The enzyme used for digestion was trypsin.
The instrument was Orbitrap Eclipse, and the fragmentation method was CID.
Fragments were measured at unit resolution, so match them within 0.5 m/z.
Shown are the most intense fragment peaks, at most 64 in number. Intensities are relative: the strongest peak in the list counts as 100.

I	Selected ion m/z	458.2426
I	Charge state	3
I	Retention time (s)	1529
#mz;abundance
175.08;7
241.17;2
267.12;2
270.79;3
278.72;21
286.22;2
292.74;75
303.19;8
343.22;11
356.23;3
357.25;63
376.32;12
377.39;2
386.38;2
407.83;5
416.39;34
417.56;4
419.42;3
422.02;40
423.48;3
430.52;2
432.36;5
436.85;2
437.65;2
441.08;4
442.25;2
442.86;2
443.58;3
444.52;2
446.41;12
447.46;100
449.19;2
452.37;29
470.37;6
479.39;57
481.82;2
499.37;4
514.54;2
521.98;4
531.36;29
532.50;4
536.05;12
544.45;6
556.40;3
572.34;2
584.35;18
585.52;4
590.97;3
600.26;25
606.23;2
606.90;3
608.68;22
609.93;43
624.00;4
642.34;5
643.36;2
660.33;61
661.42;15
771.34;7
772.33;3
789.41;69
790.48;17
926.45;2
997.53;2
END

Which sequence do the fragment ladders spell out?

Precursor at m/z 458.2426 and 3+, hence neutral mass 1371.706 Da.

From a start of water plus a proton (19.018), the y ions read from the C-terminal end:
y1 175.08: +156.06 = R
y2 303.19: +128.11 = Q
y3 416.39: +113.20 = L/I
y4 531.36: +114.97 = D
y5 660.33: +128.97 = E
y6 789.41: +129.08 = E
y7 926.45: +137.04 = H
y8 997.53: +71.08 = A
Intact peptide (MH+) less the final y ion: 375.18 = A with the terminal +304.21

b series, read from the N-terminus, starting from a proton (1.007):
b1 376.32: +375.31 = A with the terminal +304.21
b2 447.46: +71.14 = A
b3 584.35: +136.89 = H

The spectrum matches [TMTpro]-AAHEEDLQR, whose calculated mass is 1371.707 Da. The ladders do not distinguish L from I.

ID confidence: secure
Assignments: b2 (447.46), b3 2+ (292.74), y6 (789.41), b4 2+ (357.25), y5 (660.33), b6 2+ (479.39), b5 2+ (422.02), y3 (416.39), parent-H2O 3+ (452.37), y4 (531.36), b8 2+ (600.26), b3 (584.35), y6 isotope (790.48), y5 isotope (661.42), b7 2+ (536.05), b1 (376.32), y2 (303.19), y1 (175.08), y5-H2O (642.34), y3 isotope (417.56), b3 isotope (585.52), y8 2+ (499.37), y4 isotope (532.50), a3 (556.40), y2-NH3 (286.22), y7 (926.45), y8 (997.53), b1 isotope (377.39)